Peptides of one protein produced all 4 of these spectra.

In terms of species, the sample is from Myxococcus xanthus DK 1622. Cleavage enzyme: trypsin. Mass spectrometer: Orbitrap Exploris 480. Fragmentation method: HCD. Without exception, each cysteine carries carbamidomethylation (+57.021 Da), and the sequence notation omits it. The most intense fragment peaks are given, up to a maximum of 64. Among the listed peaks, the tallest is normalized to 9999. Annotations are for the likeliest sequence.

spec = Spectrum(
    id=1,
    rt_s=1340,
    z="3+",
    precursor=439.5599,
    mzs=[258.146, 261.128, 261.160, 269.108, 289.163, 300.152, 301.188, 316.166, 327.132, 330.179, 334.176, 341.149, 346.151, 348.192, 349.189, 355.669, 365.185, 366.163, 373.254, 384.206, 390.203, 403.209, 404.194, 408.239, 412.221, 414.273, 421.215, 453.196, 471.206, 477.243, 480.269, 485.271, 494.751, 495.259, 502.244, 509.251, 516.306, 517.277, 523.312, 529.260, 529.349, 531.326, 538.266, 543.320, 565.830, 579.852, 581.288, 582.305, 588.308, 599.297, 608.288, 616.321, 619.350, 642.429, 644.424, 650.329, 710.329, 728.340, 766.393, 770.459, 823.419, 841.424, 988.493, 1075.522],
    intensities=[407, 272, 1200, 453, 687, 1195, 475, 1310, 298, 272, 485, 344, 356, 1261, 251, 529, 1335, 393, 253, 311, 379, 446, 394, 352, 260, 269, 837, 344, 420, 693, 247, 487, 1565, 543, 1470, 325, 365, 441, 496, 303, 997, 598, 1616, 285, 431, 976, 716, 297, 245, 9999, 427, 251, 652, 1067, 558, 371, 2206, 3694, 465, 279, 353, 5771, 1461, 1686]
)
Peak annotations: 365.185 = y3 | 502.244 = y4 | 599.297 = y5 | 300.152 = y5(2+) | 728.340 = y6 | 841.424 = y7 | 421.215 = y7(2+) | 988.493 = y8 | 494.751 = y8(2+) | 1075.522 = y9 | 538.266 = y9(2+) | 581.288 = y5-H2O | 710.329 = y6-H2O | 355.669 = y6-H2O(2+) | 823.419 = y7-H2O | 529.260 = y9-H2O(2+) | 258.146 = internal AVS | 261.160 = internal FL | 269.108 = internal HM | 316.166 = internal VSF-H2O | 334.176 = internal VSF | 390.203 = internal FLE | 477.243 = internal LEPH
Call: AAVSFLEPHMSK
Posterior probability: 0.99
Probable co-eluting peptide: AYLGVVVR [z=2] - 348.192 = b3 | 373.254 = y3 | 529.349 = y5 | 642.429 = y6

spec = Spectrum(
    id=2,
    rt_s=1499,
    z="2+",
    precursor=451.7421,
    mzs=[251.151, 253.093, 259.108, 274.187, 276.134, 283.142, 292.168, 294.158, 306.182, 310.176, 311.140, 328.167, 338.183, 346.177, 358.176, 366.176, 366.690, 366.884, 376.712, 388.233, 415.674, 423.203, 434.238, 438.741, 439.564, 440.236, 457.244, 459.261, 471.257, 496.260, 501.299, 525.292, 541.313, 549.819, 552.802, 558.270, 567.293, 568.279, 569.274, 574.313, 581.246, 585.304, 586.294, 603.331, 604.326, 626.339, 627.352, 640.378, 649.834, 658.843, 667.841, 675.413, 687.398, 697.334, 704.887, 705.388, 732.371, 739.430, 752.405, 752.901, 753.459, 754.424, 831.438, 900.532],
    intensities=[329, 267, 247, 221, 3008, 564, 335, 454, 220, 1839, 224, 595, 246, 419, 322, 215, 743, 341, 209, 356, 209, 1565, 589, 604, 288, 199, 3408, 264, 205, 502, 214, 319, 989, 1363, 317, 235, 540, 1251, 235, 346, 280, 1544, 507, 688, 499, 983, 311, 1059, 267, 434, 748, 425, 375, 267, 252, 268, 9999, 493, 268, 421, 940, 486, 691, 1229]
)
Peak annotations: 310.176 = y2 | 457.244 = y3 | 585.304 = y4 | 732.371 = y5 | 366.690 = y5(2+) | 831.438 = y6 | 292.168 = y2-H2O | 567.293 = y4-H2O | 568.279 = y4-NH3 | 358.176 = y5-NH3(2+) | 276.134 = internal FQ | 283.142 = internal FY-CO | 311.140 = internal FY | 423.203 = internal FQF
Call: AVFQFYK
Posterior probability: 0.99
Probable co-eluting peptide: NSVGLETLDHLTHNVR [z=4] - 274.187 = y2 | 388.233 = y3 | 471.257 = b5 | 525.292 = y4 | 626.339 = y5

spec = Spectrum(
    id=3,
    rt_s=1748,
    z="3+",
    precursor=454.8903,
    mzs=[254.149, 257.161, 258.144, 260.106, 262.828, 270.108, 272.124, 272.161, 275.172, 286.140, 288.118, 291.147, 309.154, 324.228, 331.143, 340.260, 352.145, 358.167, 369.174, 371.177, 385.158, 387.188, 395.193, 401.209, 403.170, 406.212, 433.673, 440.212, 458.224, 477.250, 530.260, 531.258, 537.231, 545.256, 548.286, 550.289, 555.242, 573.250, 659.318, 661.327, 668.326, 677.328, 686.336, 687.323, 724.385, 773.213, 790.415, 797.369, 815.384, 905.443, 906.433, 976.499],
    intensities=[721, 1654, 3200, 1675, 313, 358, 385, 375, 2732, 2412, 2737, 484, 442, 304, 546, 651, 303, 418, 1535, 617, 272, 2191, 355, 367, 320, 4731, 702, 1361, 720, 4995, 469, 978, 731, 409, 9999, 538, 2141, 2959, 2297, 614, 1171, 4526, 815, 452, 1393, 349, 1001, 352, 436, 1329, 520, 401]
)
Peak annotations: 275.172 = y2 | 406.212 = y3 | 477.250 = y4 | 548.286 = y5 | 677.328 = y6 | 790.415 = y7 | 905.443 = y8 | 286.140 = b3 | 387.188 = b4 | 458.224 = b5 | 573.250 = b6 | 686.336 = b7 | 815.384 = b8 | 257.161 = y2-H2O | 531.258 = y5-NH3 | 659.318 = y6-H2O | 530.260 = y10-H2O(2+) | 369.174 = b4-H2O | 440.212 = b5-H2O | 555.242 = b6-H2O | 668.326 = b7-H2O | 797.369 = b8-H2O | 258.144 = a3 | 545.256 = a6 | 254.149 = internal GLT-H2O | 260.106 = internal MQ | 270.108 = internal TAD-H2O | 272.124 = internal EAA | 272.161 = internal GLT | 288.118 = internal TAD | 331.143 = internal AMQ
Call: DGLTADLEAAMQK
Posterior probability: 0.99

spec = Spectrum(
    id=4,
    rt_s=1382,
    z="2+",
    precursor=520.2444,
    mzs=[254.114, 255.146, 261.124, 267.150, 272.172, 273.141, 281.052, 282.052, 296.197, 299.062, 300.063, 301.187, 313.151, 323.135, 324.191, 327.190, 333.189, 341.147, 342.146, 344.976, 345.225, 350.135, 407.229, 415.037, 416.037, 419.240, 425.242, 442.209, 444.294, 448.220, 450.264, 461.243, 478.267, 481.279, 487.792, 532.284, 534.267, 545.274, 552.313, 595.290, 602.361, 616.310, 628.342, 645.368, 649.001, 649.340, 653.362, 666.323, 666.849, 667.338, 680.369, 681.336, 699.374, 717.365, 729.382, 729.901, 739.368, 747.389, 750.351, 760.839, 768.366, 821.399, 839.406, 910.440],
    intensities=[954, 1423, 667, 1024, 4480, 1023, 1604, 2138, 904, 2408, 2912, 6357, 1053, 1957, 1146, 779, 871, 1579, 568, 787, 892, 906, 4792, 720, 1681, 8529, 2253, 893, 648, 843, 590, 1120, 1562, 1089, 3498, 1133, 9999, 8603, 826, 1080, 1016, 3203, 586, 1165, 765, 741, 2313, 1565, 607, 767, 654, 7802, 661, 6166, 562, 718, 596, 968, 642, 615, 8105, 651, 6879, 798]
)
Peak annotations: 272.172 = y2 | 419.240 = y3 | 534.267 = y4 | 681.336 = y5 | 768.366 = y6 | 839.406 = y7 | 910.440 = y8 | 255.146 = y2-NH3 | 750.351 = y6-H2O | 821.399 = y7-H2O | 254.114 = b3-H2O | 341.147 = b4-H2O | 350.135 = internal SFD
Call: EAASFDFPR
Posterior probability: 0.99

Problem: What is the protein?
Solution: Methionine synthase (metH, Q1DAW7).

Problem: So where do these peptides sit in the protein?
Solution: DGLTADLEAAMQK (637-649), AAVSFLEPHMSK (690-701), AVFQFYK (962-968), EAASFDFPR (986-994).

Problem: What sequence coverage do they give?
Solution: They cover 41 of 1152 residues (4%).